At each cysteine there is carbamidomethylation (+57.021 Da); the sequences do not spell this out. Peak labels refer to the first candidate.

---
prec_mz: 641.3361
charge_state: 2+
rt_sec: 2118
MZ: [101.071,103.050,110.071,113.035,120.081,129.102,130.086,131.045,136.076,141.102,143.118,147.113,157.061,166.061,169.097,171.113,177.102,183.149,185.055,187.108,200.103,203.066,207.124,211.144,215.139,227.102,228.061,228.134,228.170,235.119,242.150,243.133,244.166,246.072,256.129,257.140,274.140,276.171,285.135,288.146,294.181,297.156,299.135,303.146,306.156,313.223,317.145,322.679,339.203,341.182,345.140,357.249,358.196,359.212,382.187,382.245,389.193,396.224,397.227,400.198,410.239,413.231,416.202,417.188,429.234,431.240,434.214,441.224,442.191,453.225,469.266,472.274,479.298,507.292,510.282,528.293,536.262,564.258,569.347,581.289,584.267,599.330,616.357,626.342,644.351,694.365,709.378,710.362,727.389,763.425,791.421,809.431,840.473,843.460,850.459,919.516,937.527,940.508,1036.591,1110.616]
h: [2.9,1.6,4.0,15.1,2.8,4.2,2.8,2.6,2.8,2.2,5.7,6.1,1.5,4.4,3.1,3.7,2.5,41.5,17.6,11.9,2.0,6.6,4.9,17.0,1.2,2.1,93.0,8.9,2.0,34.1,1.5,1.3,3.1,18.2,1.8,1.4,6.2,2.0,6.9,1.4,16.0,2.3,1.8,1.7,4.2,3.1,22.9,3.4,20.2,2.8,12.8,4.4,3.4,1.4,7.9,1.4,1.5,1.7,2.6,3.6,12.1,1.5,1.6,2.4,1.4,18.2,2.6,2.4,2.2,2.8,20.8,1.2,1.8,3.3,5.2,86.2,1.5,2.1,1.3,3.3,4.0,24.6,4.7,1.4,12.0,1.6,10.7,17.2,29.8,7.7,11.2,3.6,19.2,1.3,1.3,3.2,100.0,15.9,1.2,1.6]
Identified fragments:
147.113,y1+
294.181,y2+
431.240,y3+
528.293,y4+
599.330,y5+
727.389,y6+
840.473,y7+
937.527,y8+
469.266,y8++
1036.591,y9+
131.045,b1+
246.072,b2+
345.140,b3+
442.191,b4+
129.102,y1-H2O+
130.086,y1-NH3+
276.171,y2-H2O+
413.231,y3-H2O+
710.362,y6-NH3+
510.282,y9-NH3++
228.061,b2-H2O+
103.050,a1+
317.145,a3+
141.102,int(AP-CO)
169.097,int(AP)
183.149,int(PI-CO)
200.103,int(QA)
207.124,int(PH-CO)
211.144,int(PI)
235.119,int(PH)
242.150,int(IQ)
257.140,int(HF-CO)
285.135,int(HF)
297.156,int(QAP)
306.156,int(APH)
339.203,int(PIQ)
382.187,int(PHF)
410.239,int(PIQA)
434.214,int(QAPH)
453.225,int(APHF)
507.292,int(PIQAP)
644.351,int(PIQAPH)
101.071,immonium Q
110.071,immonium H
120.081,immonium F
Proposed peptides:
1. [Carbamyl]-SDVPIQAPHFK (confidence 0.99)
Modified residues: carbamylation on the N-terminus
Formula: C58H88N16O17
Calculated monoisotopic mass: 1280.6513 Da
Mass error: +4.9 ppm
Matched intensity: 76%
Protein: Titin (TTN, Q8WZ42)
Position in protein: 31848-31858
Protein's organism: Homo sapiens
Measured neutral mass: 1280.658 Da
Order taken from the database: none

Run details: Sample source (organism): Homo sapiens. Sample details: clinical group: histologically normal; time: adult; material: heart; extract: basic reversed-phase peptide fractionation; method: basic reversed-phase fractionation, LTQ Orbitrap Velos; fraction: 04. Cleaved with trypsin. Fragmentation type: HCD.